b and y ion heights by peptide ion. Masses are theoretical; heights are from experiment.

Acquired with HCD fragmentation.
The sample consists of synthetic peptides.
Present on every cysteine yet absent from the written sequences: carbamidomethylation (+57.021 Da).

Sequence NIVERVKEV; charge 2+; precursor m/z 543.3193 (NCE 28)
<pre>
118.0863 : 15 y1+
228.1343 : 369 b2+
247.1288 : 62 y2+
327.2027 : 62 b3+
375.2238 : 46 y3+
420.2585 : 15 b7++
429.7558 : 108 y7++
484.7798 : 246 b8++
486.2979 : 108 y8++
630.3933 : 62 y5+
711.4148 : 62 b6+
759.4359 : 292 y6+
839.5098 : 246 b7+
858.5043 : 1000 y7+
</pre>

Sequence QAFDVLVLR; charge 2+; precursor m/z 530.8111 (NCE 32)
<pre>
175.1190 : 250 y1+
200.1030 : 200 b2+
288.2030 : 260 y2+
347.1714 : 80 b3+
387.2714 : 480 y3+
431.2633 : 10 y7++
462.1983 : 20 b4+
500.3555 : 1000 y4+
599.4239 : 690 y5+
714.4509 : 610 y6+
861.5193 : 730 y7+
932.5564 : 140 y8+
</pre>

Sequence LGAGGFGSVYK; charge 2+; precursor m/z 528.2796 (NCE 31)
<pre>
147.1128 : 70 y1+
171.1128 : 720 b2+
242.1499 : 110 b3+
299.1714 : 30 b4+
310.1761 : 190 y2+
350.6869 : 30 y6++
379.1976 : 30 y7++
407.7083 : 10 y8++
409.2445 : 60 y3+
443.2269 : 30 y9++
496.2766 : 60 y4+
553.2980 : 230 y5+
700.3665 : 170 y6+
757.3879 : 290 y7+
814.4094 : 740 y8+
885.4465 : 480 y9+
942.4680 : 1000 y10+
</pre>

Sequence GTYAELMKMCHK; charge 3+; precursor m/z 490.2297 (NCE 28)
<pre>
147.1128 : 40 y1+
159.0764 : 140 b2+
284.1717 : 20 y2+
352.1725 : 10 y5++
417.6928 : 30 y6++
444.2024 : 20 y3+
474.2348 : 70 y7++
538.7561 : 170 y8++
574.2747 : 540 y9++
655.8063 : 1000 y10++
661.7881 : 10 b11++
703.3378 : 60 y5+
834.3783 : 60 y6+
947.4623 : 40 y7+
1076.5050 : 20 y8+
</pre>

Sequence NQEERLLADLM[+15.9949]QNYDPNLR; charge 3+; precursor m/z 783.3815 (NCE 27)
<pre>
175.1190 : 60 y1+
243.1088 : 150 b2+
250.1530 : 10 y4++
288.2030 : 20 y2+
329.1512 : 10 b5++
372.1514 : 20 b3+
385.6932 : 30 b6++
402.2459 : 10 y3+
442.2352 : 30 b7++
477.7538 : 30 b8++
499.2987 : 1000 y4+
510.2489 : 30 y8++
535.2673 : 270 b9++
583.7666 : 70 y9++
591.8093 : 60 b10++
614.3256 : 280 y5+
640.3086 : 20 y10++
657.2951 : 50 b5+
665.3270 : 50 b11++
729.3563 : 30 b12++
770.3792 : 80 b6+
777.3890 : 360 y6+
786.3777 : 40 b13++
867.9094 : 40 b14++
883.4632 : 240 b7+
891.4319 : 380 y7+
924.4753 : 20 y15++
954.5003 : 190 b8+
988.9966 : 30 y16++
1019.4905 : 360 y8+
1053.5178 : 100 y17++
1069.5272 : 410 b9+
1166.5259 : 80 y9+
1182.6113 : 230 b10+
1279.6100 : 10 y10+
1329.6467 : 140 b11+
1394.6368 : 10 y11+
1457.7053 : 10 b12+
1465.6740 : 10 y12+
</pre>

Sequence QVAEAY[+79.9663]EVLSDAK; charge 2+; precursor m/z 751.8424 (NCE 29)
<pre>
147.1128 : 370 y1+
218.1499 : 280 y2+
228.1343 : 640 b2+
299.1714 : 140 b3+
333.1768 : 100 y3+
420.2089 : 650 y4+
533.2930 : 490 y5+
632.3614 : 120 y6+
761.4039 : 300 y7+
1004.4336 : 460 y8+
1075.4707 : 760 y9+
1204.5133 : 110 y10+
1275.5504 : 1000 y11+
</pre>